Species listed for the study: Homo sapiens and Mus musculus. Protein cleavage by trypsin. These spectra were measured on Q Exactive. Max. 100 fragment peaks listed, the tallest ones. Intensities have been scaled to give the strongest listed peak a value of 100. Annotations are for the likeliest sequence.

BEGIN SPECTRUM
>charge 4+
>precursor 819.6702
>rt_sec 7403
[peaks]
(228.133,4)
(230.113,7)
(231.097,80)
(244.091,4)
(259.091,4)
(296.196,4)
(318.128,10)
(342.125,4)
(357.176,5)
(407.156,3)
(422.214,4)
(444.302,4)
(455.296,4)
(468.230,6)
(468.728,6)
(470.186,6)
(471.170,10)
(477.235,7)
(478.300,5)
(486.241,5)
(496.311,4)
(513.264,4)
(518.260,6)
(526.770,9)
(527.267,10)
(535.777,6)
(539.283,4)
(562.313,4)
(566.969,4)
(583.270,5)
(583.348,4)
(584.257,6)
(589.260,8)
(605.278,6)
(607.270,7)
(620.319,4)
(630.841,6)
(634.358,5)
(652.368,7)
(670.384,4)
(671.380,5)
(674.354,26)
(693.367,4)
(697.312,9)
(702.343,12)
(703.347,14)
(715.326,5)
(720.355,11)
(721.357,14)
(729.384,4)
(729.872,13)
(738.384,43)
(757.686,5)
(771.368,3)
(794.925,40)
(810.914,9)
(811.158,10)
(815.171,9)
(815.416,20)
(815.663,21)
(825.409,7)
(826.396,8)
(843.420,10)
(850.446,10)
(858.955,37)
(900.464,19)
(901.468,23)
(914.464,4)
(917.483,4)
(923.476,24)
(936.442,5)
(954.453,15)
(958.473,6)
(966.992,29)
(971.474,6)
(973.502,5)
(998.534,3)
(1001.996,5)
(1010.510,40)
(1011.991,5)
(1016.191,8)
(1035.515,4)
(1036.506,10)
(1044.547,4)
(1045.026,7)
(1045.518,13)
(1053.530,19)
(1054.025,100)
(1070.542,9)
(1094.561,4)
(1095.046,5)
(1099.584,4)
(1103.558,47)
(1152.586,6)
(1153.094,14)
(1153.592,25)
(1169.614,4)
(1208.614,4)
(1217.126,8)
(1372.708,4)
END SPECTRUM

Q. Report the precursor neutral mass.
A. 3274.652 Da, the result of (m/z minus 1.00728) times 4.

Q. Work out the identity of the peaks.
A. 444.302 y3, 630.841 y10++, 674.354 y11++, 738.384 y12++, 794.925 y13++, 858.955 y14++, 923.476 y15++, 966.992 y16++, 1010.510 y17++, 1054.025 y18++, 1103.558 y19++, 1153.094 y20++, 1217.126 y21++, 1016.191 y26+++, 230.113 b2, 715.326 b6, 843.420 b7, 422.214 b7++, 971.474 b8, 486.241 b8++, 1070.542 b9, 535.777 b9++, 1169.614 b10, 729.384 y12-H2O++, 729.872 y12-NH3++, 850.446 y14-NH3++, 914.464 y15-H2O++, 958.473 y16-NH3++, 1001.996 y17-NH3++, 1045.026 y18-H2O++, 1045.518 y18-NH3++, 1094.561 y19-H2O++, 1095.046 y19-NH3++, 1208.614 y21-NH3++, 342.125 b3-NH3, 470.186 b4-H2O, 471.170 b4-NH3, 583.270 b5-H2O, 584.257 b5-NH3, 697.312 b6-H2O, 825.409 b7-H2O, 826.396 b7-NH3, 954.453 b8-NH3, 477.235 b8-H2O++, 526.770 b9-H2O++, 527.267 b9-NH3++, 1152.586 b10-NH3, 620.319 b11-NH3++, 771.368 b14-H2O++, 815.171 parent-H2O++++, 815.416 parent-NH3++++, 228.133 LN internal, 231.097 TE internal, 259.091 EE internal, 357.176 ELN internal, 455.296 KQVV internal, 815.663 parent-NH3++++ M+1, 1153.592 y20++ M+1

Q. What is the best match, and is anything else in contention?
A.
#1 QTEELNKQVVSSSEQLQSCQTEIIELRR [99%]

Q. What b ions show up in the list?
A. b2, b6, b7, b8, b9 and b10.